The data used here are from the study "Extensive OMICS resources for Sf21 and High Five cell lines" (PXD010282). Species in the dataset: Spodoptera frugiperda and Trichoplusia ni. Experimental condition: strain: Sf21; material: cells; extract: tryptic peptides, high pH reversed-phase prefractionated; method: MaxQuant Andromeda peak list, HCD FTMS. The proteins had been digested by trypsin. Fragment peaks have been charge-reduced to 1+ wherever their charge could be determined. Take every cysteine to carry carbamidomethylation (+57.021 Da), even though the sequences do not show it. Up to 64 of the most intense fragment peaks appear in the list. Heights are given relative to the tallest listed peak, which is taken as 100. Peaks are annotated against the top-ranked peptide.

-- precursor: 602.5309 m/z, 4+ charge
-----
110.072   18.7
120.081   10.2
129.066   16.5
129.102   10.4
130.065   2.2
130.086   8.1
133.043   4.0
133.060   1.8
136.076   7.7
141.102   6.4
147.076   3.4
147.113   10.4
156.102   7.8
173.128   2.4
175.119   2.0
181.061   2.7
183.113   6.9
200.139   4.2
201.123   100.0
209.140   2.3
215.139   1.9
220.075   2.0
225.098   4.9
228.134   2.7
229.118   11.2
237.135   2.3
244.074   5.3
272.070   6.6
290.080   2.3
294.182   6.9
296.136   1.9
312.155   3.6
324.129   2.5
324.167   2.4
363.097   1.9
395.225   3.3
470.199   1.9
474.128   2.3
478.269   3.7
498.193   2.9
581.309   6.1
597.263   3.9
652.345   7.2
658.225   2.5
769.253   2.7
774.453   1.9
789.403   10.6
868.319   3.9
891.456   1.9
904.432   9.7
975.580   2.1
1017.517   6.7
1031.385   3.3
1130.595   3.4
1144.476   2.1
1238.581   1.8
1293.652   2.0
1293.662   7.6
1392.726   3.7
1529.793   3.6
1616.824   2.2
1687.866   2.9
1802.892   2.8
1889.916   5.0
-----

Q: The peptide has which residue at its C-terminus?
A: Lysine (K)

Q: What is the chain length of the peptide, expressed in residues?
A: Length: 20 residues.

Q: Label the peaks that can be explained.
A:
201.123 a2
110.072 imm H
229.118 b2
789.403 y6
129.102 y1-18
147.113 y1
120.081 imm F
904.432 y7
130.086 y1-17
136.076 imm Y
1293.662 y10
652.345 y5
294.182 y2
1017.517 y8
272.070 int. EC-18
581.309 y4
1889.916 y16
225.098 int. SH
133.043 imm C(cam)
1392.726 y11
1529.793 y12
1130.595 y9
395.225 y3
1687.866 y14
1802.892 y15
324.129 int. DHA
324.167 int. SHV
237.135 int. HV
290.080 int. EC
209.140 int. HV-28
1616.824 y13
363.097 int. CSD
296.136 int. ASH

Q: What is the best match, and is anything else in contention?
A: DIECSDASHVYLIDHAWTFK
Certainty: 0.99